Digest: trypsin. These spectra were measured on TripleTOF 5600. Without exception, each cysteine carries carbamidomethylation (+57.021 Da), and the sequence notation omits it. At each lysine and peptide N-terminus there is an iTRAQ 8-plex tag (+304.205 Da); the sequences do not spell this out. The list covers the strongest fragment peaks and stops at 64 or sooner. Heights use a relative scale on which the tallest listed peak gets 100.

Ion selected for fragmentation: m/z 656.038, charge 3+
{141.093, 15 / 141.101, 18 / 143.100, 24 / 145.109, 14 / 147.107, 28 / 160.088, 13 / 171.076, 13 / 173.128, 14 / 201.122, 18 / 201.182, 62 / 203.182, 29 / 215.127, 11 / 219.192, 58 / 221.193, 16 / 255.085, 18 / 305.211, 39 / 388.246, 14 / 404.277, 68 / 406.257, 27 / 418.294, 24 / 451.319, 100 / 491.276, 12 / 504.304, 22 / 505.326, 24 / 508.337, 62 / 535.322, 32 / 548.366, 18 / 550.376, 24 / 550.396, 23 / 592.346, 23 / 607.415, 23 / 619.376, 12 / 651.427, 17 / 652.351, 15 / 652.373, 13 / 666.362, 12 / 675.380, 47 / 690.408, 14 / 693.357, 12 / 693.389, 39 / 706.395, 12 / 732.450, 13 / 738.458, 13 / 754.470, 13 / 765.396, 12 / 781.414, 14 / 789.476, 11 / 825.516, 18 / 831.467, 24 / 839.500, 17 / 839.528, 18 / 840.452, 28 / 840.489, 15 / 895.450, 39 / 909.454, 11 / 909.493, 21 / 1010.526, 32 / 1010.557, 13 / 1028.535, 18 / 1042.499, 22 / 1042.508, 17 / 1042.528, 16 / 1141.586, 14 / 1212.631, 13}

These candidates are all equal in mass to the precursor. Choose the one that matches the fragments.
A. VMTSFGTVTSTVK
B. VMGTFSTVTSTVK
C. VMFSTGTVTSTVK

B, which is VMGTFSTVTSTVK. Count the b and y ions that match: 8 for A, 11 for B and 8 for C.

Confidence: 99%
Annotation:
  305.21 cleaved tag
  404.28 b1
  451.32 y1
  535.32 b2
  550.40 y2
  592.35 b3
  651.43 y3
  675.38 b4-H2O
  693.39 b4
  738.46 y4
  839.53 y5
  840.45 b5
  909.49 b6-H2O
  1010.53 b7-H2O
  1028.54 b7